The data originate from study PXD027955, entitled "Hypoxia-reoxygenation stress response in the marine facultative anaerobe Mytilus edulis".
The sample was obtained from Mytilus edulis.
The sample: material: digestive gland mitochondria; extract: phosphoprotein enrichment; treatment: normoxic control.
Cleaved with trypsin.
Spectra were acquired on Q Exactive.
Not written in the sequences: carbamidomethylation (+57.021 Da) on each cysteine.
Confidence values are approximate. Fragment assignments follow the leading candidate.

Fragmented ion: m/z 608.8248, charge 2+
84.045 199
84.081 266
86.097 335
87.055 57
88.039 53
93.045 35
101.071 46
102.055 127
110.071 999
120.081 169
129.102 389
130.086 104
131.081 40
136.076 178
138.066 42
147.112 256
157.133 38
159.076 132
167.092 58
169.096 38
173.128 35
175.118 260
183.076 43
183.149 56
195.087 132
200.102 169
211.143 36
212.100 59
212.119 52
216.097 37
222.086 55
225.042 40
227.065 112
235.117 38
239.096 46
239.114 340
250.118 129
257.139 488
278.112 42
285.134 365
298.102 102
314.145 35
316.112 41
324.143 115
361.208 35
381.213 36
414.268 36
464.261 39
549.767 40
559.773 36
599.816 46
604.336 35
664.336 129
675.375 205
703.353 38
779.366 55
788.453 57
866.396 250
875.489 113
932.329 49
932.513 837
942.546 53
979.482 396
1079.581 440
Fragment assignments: {"immonium H": 110.07, "y9": 932.51, "a2": 257.14, "y10": 1079.58, "b2": 285.13, "immonium L/I": 86.10, "y1": 175.12, "y6": 675.38, "immonium Q-NH3": 84.05, "immonium F": 120.08, "int. AS": 159.08, "b3-H2O": 324.14, "y8": 875.49, "y7": 788.45, "p-H2O²⁺": 599.82, "immonium Q": 101.07, "int. AS-CO": 131.08, "y5": 604.34}
Best hit: HFGSIASTQIR
Certainty: 0.99
Close rivals: none
PTMs: none | Formula: C53H85N17O16 | Theoretical neutral mass: 1215.6360 Da | Precursor mass error: -0.8 ppm | Bond coverage: 7 of 10 | Protein: FAF1 (MEDL_24155, A0A8S3RP21) | Position in protein: 460-470 | Measured neutral mass: 1215.635 Da | Residues whose order the peaks leave open: S7-I10
Likely co-fragmented peptide: THLSDAEFAAR, charge 2, m/z 609.30; its peaks: b2 239.11, y4 464.26, y6 664.34, y7 779.37, y8 866.40, y9 979.48